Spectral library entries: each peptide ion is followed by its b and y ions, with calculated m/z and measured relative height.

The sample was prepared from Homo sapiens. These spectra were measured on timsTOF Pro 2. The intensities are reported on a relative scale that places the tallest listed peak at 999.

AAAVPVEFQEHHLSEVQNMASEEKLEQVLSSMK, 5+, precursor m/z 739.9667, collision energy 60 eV
* 214.119|496 [b(3)]
* 278.153|138 [y(2)]
* 313.187|232 [b(4)]
* 365.185|949 [y(3)]
* 410.240|126 [b(5)]
* 452.217|999 [y(4)]
* 461.239|509 [y(8)(2+)]
* 509.308|540 [b(6)]
* 565.301|195 [y(5)]
* 581.829|276 [y(10)(2+)]
* 590.293|289 [b(11)(2+)]
* 638.351|346 [b(7)]
* 646.350|452 [y(11)(2+)]
* 664.370|434 [y(6)]
* 710.871|659 [y(12)(2+)]
* 715.365|145 [b(13)(2+)]
* 754.387|151 [y(13)(2+)]
* 785.419|201 [b(8)]
* 789.906|521 [y(14)(2+)]
* 792.428|151 [y(7)]
* 823.402|352 [b(15)(2+)]
* 855.426|308 [y(15)(2+)]
* 872.936|295 [b(16)(2+)]
* 912.448|195 [y(16)(2+)]
* 921.471|314 [y(8)]
* 976.477|69 [y(17)(2+)]
* 1034.555|327 [y(9)]
* 1042.520|270 [b(10)]
* 1134.048|176 [y(20)(2+)]
* 1162.650|57 [y(10)]
* 1259.120|113 [y(22)(2+)]
* 1291.693|132 [y(11)]
* 1316.638|170 [b(12)]
* 1507.767|220 [y(13)]
* 1709.845|170 [y(15)]

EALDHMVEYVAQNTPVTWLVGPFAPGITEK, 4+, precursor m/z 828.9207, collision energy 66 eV
* 377.203|999 [y(3)]
* 490.287|605 [y(4)]
* 547.309|460 [y(5)]
* 594.274|263 [b(10)(2+)]
* 644.361|657 [y(6)]
* 925.408|644 [b(8)]
* 1016.541|421 [y(10)]

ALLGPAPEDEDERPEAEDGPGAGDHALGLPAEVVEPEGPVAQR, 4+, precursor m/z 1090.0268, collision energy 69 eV
* 185.128|42 [b(2)]
* 298.213|122 [b(3)]
* 303.178|45 [y(2)]
* 314.182|31 [y(6)(2+)]
* 355.234|150 [b(4)]
* 374.215|48 [y(3)]
* 427.230|202 [y(8)(2+)]
* 452.287|29 [b(5)]
* 473.283|40 [y(4)]
* 491.751|125 [y(9)(2+)]
* 523.324|129 [b(6)]
* 541.285|24 [y(10)(2+)]
* 570.336|192 [y(5)]
* 590.820|49 [y(11)(2+)]
* 627.357|438 [y(6)]
* 655.341|54 [y(12)(2+)]
* 697.333|38 [b(13)(2+)]
* 739.386|81 [y(14)(2+)]
* 749.419|21 [b(8)]
* 756.400|197 [y(7)]
* 795.928|18 [y(15)(2+)]
* 810.381|31 [b(15)(2+)]
* 824.439|40 [y(16)(2+)]
* 853.453|999 [y(8)]
* 864.446|25 [b(9)]
* 880.981|18 [y(17)(2+)]
* 910.421|53 [b(17)(2+)]
* 916.499|35 [y(18)(2+)]
* 967.934|45 [b(18)(2+)]
* 982.495|198 [y(9)]
* 985.029|39 [y(19)(2+)]
* 993.489|33 [b(10)]
* 996.445|50 [b(19)(2+)]
* 1042.542|17 [y(20)(2+)]
* 1044.971|47 [b(20)(2+)]
* 1073.482|47 [b(21)(2+)]
* 1081.564|137 [y(10)]
* 1108.516|38 [b(11)]
* 1109.001|45 [b(22)(2+)]
* 1180.632|76 [y(11)]
* 1183.609|43 [y(24)(2+)]
* 1195.025|42 [b(24)(2+)]
* 1212.119|58 [y(25)(2+)]
* 1237.558|45 [b(12)]
* 1263.554|60 [b(25)(2+)]
* 1299.073|51 [b(26)(2+)]
* 1309.675|47 [y(12)]
* 1355.615|42 [b(27)(2+)]
* 1380.712|17 [y(13)]
* 1384.126|24 [b(28)(2+)]
* 1393.659|35 [b(13)]
* 1440.668|42 [b(29)(2+)]
* 1477.765|81 [y(14)]
* 1482.720|38 [y(30)(2+)]
* 1490.712|34 [b(14)]
* 1524.713|38 [b(31)(2+)]
* 1589.234|47 [b(32)(2+)]
* 1590.849|38 [y(15)]
* 1625.292|30 [y(32)(2+)]
* 1638.768|31 [b(33)(2+)]
* 1647.870|26 [y(16)]
* 1688.302|18 [b(34)(2+)]
* 1690.792|20 [b(16)]
* 1752.824|13 [b(35)(2+)]
* 1760.954|43 [y(17)]
* 1831.991|14 [y(18)]
* 1917.888|25 [y(37)(2+)]
* 1934.861|31 [b(18)]
* 1969.050|23 [y(19)]
* 1991.883|18 [b(19)]

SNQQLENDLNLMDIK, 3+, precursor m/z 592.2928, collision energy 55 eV
* 202.082|410 [b(2)]
* 260.197|920 [y(2)]
* 330.141|999 [b(3)]
* 375.224|271 [y(3)]
* 458.199|557 [b(4)]
* 506.264|171 [y(4)]
* 571.283|642 [b(5)]
* 619.348|471 [y(5)]
* 700.326|89 [b(6)]
* 723.369|264 [y(12)(2+)]
* 733.391|446 [y(6)]
* 814.369|185 [b(7)]
* 846.475|307 [y(7)]
* 929.396|168 [b(8)]
* 961.502|271 [y(8)]
* 1075.545|93 [y(9)]
* 1204.588|32 [y(10)]
* 1317.672|71 [y(11)]

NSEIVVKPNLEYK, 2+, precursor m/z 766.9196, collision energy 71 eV
* 310.176|809 [y(2)]
* 331.125|856 [b(3)]
* 763.398|476 [y(6)]
* 891.493|999 [y(7)]
* 990.562|238 [y(8)]
* 1089.630|880 [y(9)]
* 1202.714|143 [y(10)]
* 1331.757|738 [y(11)]

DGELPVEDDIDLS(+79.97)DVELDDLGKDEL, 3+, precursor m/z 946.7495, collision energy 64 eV
* 173.056|412 [b(2)]
* 261.145|651 [y(2)]
* 302.098|877 [b(3)]
* 376.171|387 [y(3)]
* 415.182|644 [b(4)]
* 504.266|432 [y(4)]
* 509.259|438 [y(9)(2+)]
* 512.235|277 [b(5)]
* 561.288|670 [y(5)]
* 611.304|155 [b(6)]
* 623.314|348 [y(11)(2+)]
* 674.372|999 [y(6)]
* 740.346|483 [b(7)]
* 764.327|148 [y(13)(2+)]
* 789.399|425 [y(7)]
* 855.373|445 [b(8)]
* 904.426|664 [y(8)]
* 970.400|155 [b(9)]
* 992.438|258 [y(17)(2+)]
* 1017.510|535 [y(9)]
* 1083.484|445 [b(10)]
* 1114.473|342 [y(19)(2+)]
* 1146.552|348 [y(10)]
* 1164.007|419 [y(20)(2+)]
* 1198.511|64 [b(11)]
* 1212.533|206 [y(21)(2+)]
* 1245.621|329 [y(11)]
* 1269.075|509 [y(22)(2+)]
* 1289.552|342 [b(23)(2+)]
* 1311.595|174 [b(12)]
* 1360.648|367 [y(12)]
* 1527.646|148 [y(13)]
* 1593.620|251 [b(14)]
* 1640.730|161 [y(14)]
* 1692.689|232 [b(15)]
* 1821.731|174 [b(16)]
* 1983.868|290 [y(17)]

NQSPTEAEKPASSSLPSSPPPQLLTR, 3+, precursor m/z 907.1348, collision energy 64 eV
* 243.109|773 [b(2)]
* 330.141|587 [b(3)]
* 412.753|865 [y(7)(2+)]
* 461.279|927 [y(8)(2+)]
* 502.335|247 [y(4)]
* 528.241|185 [b(5)]
* 596.838|659 [y(11)(2+)]
* 630.393|299 [y(5)]
* 653.380|906 [y(12)(2+)]
* 657.284|206 [b(6)]
* 707.826|679 [b(14)(2+)]
* 727.446|618 [y(6)]
* 764.368|773 [b(15)(2+)]
* 824.499|999 [y(7)]
* 857.364|762 [b(8)]
* 867.973|577 [y(17)(2+)]
* 921.552|876 [y(8)]
* 985.458|227 [b(9)]
* 1008.584|546 [y(9)]
* 1095.616|278 [y(10)]
* 1192.668|979 [y(11)]
* 1195.632|412 [y(23)(2+)]
* 1392.785|505 [y(13)]
* 1527.729|546 [b(15)]
* 1734.938|93 [y(17)]

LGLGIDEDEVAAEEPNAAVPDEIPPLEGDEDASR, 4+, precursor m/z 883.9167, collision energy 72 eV
* 175.119|27 [y(1)]
* 262.151|43 [y(2)]
* 284.197|38 [b(3)]
* 333.188|255 [y(3)]
* 341.218|116 [b(4)]
* 375.157|3 [y(7)(2+)]
* 439.678|52 [y(8)(2+)]
* 448.215|95 [y(4)]
* 454.302|43 [b(5)]
* 496.220|29 [y(9)(2+)]
* 544.746|143 [y(10)(2+)]
* 569.329|59 [b(6)]
* 577.258|201 [y(5)]
* 593.273|999 [y(11)(2+)]
* 649.815|24 [y(12)(2+)]
* 692.285|46 [y(6)]
* 698.372|66 [b(7)]
* 714.336|18 [y(13)(2+)]
* 749.306|228 [y(7)]
* 813.399|56 [b(8)]
* 820.376|26 [y(15)(2+)]
* 878.349|268 [y(8)]
* 942.441|116 [b(9)]
* 991.433|124 [y(9)]
* 1041.510|127 [b(10)]
* 1046.495|13 [y(20)(2+)]
* 1088.485|341 [y(10)]
* 1112.547|54 [b(11)]
* 1183.584|30 [b(12)]
* 1185.538|389 [y(11)]
* 1298.622|16 [y(12)]
* 1312.627|22 [b(13)]
* 1427.665|17 [y(13)]
* 1441.669|86 [b(14)]
* 1482.665|17 [y(28)(2+)]
* 1542.692|21 [y(14)]
* 1639.745|38 [y(15)]
* 1652.765|14 [b(16)]
* 1723.802|7 [b(17)]
* 1738.813|4 [y(16)]
* 1794.839|8 [b(18)]
* 1809.850|7 [y(17)]
* 1880.887|5 [y(18)]
* 1893.908|9 [b(19)]

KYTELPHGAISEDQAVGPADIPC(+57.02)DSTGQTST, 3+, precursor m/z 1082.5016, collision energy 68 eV
* 207.098|418 [y(2)]
* 292.166|507 [b(2)]
* 308.145|581 [y(3)]
* 435.229|581 [b(7)(2+)]
* 436.204|388 [y(4)]
* 493.225|373 [y(5)]
* 499.259|604 [b(9)(2+)]
* 522.256|365 [b(4)]
* 555.801|626 [b(10)(2+)]
* 594.273|447 [y(6)]
* 635.340|649 [b(5)]
* 681.305|201 [y(7)]
* 721.352|253 [b(13)(2+)]
* 732.393|306 [b(6)]
* 785.381|611 [b(14)(2+)]
* 796.332|440 [y(8)]
* 820.899|626 [b(15)(2+)]
* 869.452|239 [b(7)]
* 870.434|984 [b(16)(2+)]
* 898.944|805 [b(17)(2+)]
* 926.473|298 [b(8)]
* 947.471|529 [b(18)(2+)]
* 982.989|500 [b(19)(2+)]
* 997.510|291 [b(9)]
* 1040.503|440 [b(20)(2+)]
* 1053.415|999 [y(10)]
* 1097.045|97 [b(21)(2+)]
* 1110.594|470 [b(10)]
* 1166.499|179 [y(11)]
* 1225.586|380 [b(23)(2+)]
* 1281.526|403 [y(12)]
* 1283.100|388 [b(24)(2+)]
* 1326.616|440 [b(25)(2+)]
* 1326.669|142 [b(12)]
* 1441.696|298 [b(13)]
* 1449.616|320 [y(14)]
* 1469.680|775 [b(28)(2+)]
* 1506.638|216 [y(15)]
* 1520.204|298 [b(29)(2+)]
* 1605.706|171 [y(16)]
* 1640.792|231 [b(15)]
* 1739.860|246 [b(16)]
* 1796.881|149 [b(17)]

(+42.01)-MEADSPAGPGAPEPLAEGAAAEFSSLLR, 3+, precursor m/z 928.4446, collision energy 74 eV
* 174.058|395 [b(1)]
* 175.119|325 [y(1)]
* 288.203|353 [y(2)]
* 303.101|999 [b(2)]
* 374.138|878 [b(3)]
* 401.287|209 [y(3)]
* 488.319|293 [y(4)]
* 489.165|516 [b(4)]
* 497.272|260 [y(9)(2+)]
* 575.351|734 [y(5)]
* 576.197|669 [b(5)]
* 673.250|362 [b(6)]
* 722.420|599 [y(6)]
* 744.287|121 [b(7)]
* 766.409|265 [y(15)(2+)]
* 801.308|214 [b(8)]
* 851.462|423 [y(7)]
* 879.457|246 [y(17)(2+)]
* 898.361|186 [b(9)]
* 914.976|325 [y(18)(2+)]
* 922.499|939 [y(8)]
* 955.383|265 [b(10)]
* 992.013|335 [y(20)(2+)]
* 993.536|962 [y(9)]
* 1020.523|418 [y(21)(2+)]
* 1026.420|260 [b(11)]
* 1056.042|218 [y(22)(2+)]
* 1064.573|181 [y(10)]
* 1104.568|372 [y(23)(2+)]
* 1121.595|451 [y(11)]
* 1148.084|209 [y(24)(2+)]
* 1250.638|163 [y(12)]
* 1321.675|404 [y(13)]
* 1434.759|311 [y(14)]
* 1462.652|102 [b(15)]
* 1531.812|288 [y(15)]
* 1660.854|200 [y(16)]
* 1757.907|130 [y(17)]
* 1828.944|251 [y(18)]
* 1983.018|98 [y(20)]

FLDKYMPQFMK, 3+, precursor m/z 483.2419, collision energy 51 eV
* 261.160|649 [b(2)]
* 425.222|999 [y(3)]
* 553.280|290 [y(4)]
* 650.333|310 [y(5)]
* 667.345|729 [b(5)]
* 781.374|519 [y(6)]